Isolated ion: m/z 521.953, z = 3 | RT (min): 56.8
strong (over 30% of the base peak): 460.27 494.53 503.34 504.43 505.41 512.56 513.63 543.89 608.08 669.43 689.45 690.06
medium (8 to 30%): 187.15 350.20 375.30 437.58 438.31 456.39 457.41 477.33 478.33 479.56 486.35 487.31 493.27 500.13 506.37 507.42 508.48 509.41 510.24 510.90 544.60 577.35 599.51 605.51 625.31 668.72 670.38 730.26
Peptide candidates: {"DAYQVILDGVKGGTK": "90%"}
Calculated monoisotopic mass: 1562.8304 Da; Explained intensity: 29%; Bonds covered: 4 of 14; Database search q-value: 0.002; Source protein: Apoptosis inhibitor 5 (API5, Q9BZZ5); Position in protein: 26-40
Explained peaks: b2 187.15; b3 350.20; b4 478.33; y10++ 494.53; y11++ 543.89; b5 577.35; y12++ 608.08; y13++ 689.45

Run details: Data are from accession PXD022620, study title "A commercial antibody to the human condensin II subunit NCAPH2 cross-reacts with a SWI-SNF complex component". Material from Homo sapiens was analysed. Sample conditions: extract: on-bead tryptic digest of immunoprecipitate; method: Orbitrap Fusion Lumos, 50 cm C18 column. Proteins were proteolysed with trypsin. The experiment used CID for fragmentation. MS2 resolution: low (0.5 m/z tolerance).